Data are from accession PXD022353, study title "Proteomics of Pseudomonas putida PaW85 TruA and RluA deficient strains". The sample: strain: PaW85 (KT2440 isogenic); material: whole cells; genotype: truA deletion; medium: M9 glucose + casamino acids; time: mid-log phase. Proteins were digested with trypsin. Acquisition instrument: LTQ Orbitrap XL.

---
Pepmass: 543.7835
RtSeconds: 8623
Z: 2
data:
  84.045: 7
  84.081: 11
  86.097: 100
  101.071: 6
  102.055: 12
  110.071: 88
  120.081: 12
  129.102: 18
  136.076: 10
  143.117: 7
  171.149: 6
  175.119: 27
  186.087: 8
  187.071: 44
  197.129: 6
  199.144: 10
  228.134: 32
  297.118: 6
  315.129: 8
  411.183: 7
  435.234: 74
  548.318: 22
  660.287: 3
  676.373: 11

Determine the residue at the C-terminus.
Arginine [R].

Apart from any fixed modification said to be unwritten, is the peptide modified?
Yes. Modification list: cyclisation to pyroglutamate on the N-terminus.

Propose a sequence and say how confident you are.
(-17.03)-QLGEQLPYR
Reliability: firm

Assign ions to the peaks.
84.045 a1; 86.097 imm L/I; 101.071 imm Q; 102.055 imm E; 136.076 imm Y; 175.119 y1; 187.071 int(GE); 197.129 a2; 297.118 int(GEQ-H2O); 315.129 int(GEQ); 411.183 b4; 435.234 y3; 548.318 y4; 676.373 y5

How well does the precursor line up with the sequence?
The calculated value is m/z 543.7826, and the resulting error is +1.7 ppm.

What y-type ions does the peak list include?
y1, y3, y4 and y5.

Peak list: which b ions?
b4.